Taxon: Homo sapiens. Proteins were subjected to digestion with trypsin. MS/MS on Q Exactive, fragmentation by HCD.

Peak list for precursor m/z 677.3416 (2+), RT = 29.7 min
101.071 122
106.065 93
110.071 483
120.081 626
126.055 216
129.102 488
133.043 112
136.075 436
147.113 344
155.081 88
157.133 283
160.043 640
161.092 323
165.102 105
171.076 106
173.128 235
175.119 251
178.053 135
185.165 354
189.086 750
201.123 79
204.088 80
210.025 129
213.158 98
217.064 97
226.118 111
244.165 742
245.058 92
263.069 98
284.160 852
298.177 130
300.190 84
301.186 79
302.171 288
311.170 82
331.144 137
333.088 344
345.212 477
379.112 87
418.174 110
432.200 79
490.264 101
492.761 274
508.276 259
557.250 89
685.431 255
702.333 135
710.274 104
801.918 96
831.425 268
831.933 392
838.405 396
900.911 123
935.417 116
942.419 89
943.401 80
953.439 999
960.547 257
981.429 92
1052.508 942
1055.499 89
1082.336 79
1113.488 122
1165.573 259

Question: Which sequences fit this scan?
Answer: TSIVDC(+57.02)GIYTPK
Confidence: 99%
Other contenders: none close

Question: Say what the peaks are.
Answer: 147.113 y1 +K, 244.165 y2 +P, 345.212 y3 +T, 508.276 y4 +Y, 838.405 y7 +C(+57.02)GI, 953.439 y8 +D, 1052.508 y9 +V, 189.086 b2 +TS, 302.171 b3 +I, 129.102 y1-H2O, 490.264 y4-H2O, 171.076 b2-H2O, 284.160 b3-H2O, 161.092 a2, 173.128 int. SI-CO, 185.165 int. IV-CO, 201.123 int. SI, 213.158 int. IV, 300.190 int. SIV, 331.144 int. C(+57.02)GI, 333.088 int. DC(+57.02)G, 133.043 immonium C(cam), 136.075 immonium Y